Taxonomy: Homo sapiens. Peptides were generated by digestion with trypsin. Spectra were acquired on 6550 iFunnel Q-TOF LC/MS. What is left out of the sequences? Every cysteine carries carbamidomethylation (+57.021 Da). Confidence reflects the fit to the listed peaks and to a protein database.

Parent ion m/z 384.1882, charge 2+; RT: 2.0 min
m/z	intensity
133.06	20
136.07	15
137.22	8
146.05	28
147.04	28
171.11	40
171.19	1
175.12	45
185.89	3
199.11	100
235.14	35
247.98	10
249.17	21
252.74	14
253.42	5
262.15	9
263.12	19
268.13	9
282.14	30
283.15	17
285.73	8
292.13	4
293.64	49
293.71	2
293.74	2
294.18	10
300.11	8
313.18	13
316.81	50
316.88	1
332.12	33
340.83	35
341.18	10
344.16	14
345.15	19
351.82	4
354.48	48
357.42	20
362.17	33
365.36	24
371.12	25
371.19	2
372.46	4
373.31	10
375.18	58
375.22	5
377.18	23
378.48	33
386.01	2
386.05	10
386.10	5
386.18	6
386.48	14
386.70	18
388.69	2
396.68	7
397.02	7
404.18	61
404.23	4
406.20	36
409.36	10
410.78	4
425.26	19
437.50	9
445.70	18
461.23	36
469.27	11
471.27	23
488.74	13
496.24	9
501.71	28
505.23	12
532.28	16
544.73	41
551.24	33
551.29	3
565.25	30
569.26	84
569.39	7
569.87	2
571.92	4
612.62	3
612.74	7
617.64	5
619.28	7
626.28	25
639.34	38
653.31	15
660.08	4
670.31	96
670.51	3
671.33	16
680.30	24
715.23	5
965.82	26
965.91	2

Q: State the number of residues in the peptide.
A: Number of residues: 7.

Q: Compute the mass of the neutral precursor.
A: The m/z less the proton mass (1.00728), all multiplied by 2, is 766.362 Da.

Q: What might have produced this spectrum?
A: PTYGSSR
Assignment confidence: probable

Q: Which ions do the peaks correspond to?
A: [(175.12, "y1"), (262.15, "y2"), (406.20, "y4"), (569.26, "y5"), (670.31, "y6"), (199.11, "b2"), (362.17, "b3"), (344.16, "b3-H2O"), (171.11, "a2"), (375.18, "parent-H2O^2"), (136.07, "immonium Y")]

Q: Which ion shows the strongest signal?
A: The ion b2 gives the peak at m/z 199.11; it corresponds to the first 2 residues (PT), charge 1+.

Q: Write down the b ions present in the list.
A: b2 and b3.

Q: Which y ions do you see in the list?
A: y1, y2, y4, y5 and y6.